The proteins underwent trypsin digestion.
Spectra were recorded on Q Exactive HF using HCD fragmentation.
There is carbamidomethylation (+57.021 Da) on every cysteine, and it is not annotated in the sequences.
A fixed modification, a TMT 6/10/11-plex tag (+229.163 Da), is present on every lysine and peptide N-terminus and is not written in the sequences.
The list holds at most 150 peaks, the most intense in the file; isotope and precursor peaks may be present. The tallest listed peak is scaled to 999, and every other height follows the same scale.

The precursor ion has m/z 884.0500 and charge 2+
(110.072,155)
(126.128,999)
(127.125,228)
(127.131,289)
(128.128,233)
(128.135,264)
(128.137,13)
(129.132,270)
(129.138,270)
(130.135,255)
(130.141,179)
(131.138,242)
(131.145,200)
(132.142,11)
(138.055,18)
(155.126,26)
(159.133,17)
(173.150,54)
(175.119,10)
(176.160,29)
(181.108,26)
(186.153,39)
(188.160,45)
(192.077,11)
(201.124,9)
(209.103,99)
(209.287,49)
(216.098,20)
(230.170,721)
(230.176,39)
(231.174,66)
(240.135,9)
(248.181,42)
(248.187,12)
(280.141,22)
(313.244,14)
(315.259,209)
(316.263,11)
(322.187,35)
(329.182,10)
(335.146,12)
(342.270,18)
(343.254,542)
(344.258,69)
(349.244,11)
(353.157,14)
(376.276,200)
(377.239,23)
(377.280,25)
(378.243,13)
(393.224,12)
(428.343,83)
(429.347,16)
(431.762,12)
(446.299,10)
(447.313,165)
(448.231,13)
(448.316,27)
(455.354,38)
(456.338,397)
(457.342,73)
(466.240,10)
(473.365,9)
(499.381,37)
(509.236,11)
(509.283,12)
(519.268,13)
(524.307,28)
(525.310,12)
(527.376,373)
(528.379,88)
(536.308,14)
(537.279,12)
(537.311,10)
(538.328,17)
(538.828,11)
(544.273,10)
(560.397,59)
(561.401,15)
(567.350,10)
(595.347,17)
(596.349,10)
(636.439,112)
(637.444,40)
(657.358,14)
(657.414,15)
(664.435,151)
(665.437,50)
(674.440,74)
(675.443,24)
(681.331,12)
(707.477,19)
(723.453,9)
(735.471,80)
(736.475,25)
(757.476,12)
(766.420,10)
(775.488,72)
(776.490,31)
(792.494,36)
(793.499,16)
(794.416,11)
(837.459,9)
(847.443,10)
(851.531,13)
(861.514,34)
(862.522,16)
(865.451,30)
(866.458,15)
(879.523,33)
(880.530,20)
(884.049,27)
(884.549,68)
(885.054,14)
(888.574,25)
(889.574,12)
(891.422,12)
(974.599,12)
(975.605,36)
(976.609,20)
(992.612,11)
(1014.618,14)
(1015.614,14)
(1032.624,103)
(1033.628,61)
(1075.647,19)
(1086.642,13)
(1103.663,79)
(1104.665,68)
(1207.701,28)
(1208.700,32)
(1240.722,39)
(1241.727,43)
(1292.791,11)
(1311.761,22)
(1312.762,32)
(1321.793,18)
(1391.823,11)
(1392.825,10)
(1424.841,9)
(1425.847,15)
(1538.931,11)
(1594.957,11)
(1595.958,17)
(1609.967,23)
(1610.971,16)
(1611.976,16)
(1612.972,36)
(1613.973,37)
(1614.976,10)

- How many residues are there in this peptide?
  Length: 13 residues.

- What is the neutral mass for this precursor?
  Using (m/z − 1.00728) × 2, the mass is 1766.085 Da.

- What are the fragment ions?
  imm. H	110.072
tag reporter	126.128
tag reporter	127.125
tag reporter	127.131
tag reporter	128.128
tag reporter	128.135
tag reporter	128.137
tag reporter	129.132
tag reporter	129.138
tag reporter	130.135
tag reporter	130.141
tag reporter	131.138
tag reporter	131.145
tag reporter iso1	132.142
AH-CO internal	181.108
SL internal	201.124
AH internal	209.103
TN internal	216.098
whole tag	230.170
whole tag iso1	231.174
AHA internal	280.141
a1	315.259
a1 iso1	316.263
IAH internal	322.187
LTN internal	329.182
b1	343.254
b1 iso1	344.258
HAGS internal	353.157
y1	376.276
y1 iso1	377.280
IAHA internal	393.224
a2	428.343
a2 iso1	429.347
y2	447.313
y2 iso1	448.316
b2	456.338
b2 iso1	457.342
a3	499.381
b3	527.376
b3 iso1	528.379
b9-H2O 2+	538.328
b9-H2O 2+ iso1	538.828
y3	560.397
y3 iso1	561.401
b10-H2O 2+	595.347
a4	636.439
a4 iso1	637.444
y4-NH3	657.414
b4	664.435
b4 iso1	665.437
y4	674.440
y4 iso1	675.443
a5	707.477
b5	735.471
b5 iso1	736.475
y5-H2O	757.476
y5	775.488
y5 iso1	776.490
b6	792.494
b6 iso1	793.499
a7	851.531
b7-H2O	861.514
b7-H2O iso1	862.522
b7	879.523
b7 iso1	880.530
precursor 2+	884.049
y6	888.574
y6 iso1	889.574
b8-H2O	974.599
y7	975.605
y7 iso1	976.609
b8	992.612
y8-H2O	1014.618
y8-H2O iso1	1015.614
y8	1032.624
y8 iso1	1033.628
b9-H2O	1075.647
y9-NH3	1086.642
y9	1103.663
y9 iso1	1104.665
b10	1207.701
b10 iso1	1208.700
y10	1240.722
y10 iso1	1241.727
y11	1311.761
y11 iso1	1312.762
b12	1391.823
b12 iso1	1392.825
y12	1424.841
y12 iso1	1425.847

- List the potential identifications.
  LIAHAGSLTNLAK
ID confidence: 99%

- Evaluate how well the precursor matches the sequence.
  The theoretical m/z is 884.0483, which gives an error of +2.0 ppm.